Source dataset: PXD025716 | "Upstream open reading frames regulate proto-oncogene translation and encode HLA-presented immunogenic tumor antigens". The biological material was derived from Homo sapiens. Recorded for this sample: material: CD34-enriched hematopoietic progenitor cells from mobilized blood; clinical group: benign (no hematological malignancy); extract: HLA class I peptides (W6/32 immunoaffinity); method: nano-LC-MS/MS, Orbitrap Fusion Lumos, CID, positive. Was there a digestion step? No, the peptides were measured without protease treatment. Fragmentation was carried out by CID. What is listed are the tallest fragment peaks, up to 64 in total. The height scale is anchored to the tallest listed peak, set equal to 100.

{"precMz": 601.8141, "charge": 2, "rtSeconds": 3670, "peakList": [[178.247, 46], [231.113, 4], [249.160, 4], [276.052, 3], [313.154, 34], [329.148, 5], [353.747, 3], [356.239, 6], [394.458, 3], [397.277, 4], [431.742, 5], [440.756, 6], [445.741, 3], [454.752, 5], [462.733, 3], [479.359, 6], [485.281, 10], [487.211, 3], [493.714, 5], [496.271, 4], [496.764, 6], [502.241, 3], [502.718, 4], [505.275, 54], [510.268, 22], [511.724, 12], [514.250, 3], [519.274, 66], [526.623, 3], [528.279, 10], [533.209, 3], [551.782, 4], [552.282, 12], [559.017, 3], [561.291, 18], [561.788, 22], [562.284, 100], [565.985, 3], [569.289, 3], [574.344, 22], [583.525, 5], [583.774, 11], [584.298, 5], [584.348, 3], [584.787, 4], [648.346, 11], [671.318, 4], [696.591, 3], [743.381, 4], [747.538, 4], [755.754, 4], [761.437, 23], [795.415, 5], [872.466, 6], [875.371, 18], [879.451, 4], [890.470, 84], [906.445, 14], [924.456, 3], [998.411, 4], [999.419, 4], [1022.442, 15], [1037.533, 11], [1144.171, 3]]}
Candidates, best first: {"RAKEYLEFF": "very strong"}
Molecular formula: C58H83N13O15
Calculated mass: 1201.6132 Da
Precursor error: +0.4 ppm
Matched intensity: 35%
Bonds covered: 6 of 8
Species: Homo sapiens
Neutral mass: 1201.614 Da
Peaks accounted for:
y2 313.154
b3 356.239
b4 485.281
b5 648.346
b6 761.437
b7 890.470
b7++ 445.741
b8 1037.533
b8++ 519.274
b7-H2O 872.466
b8-H2O++ 510.268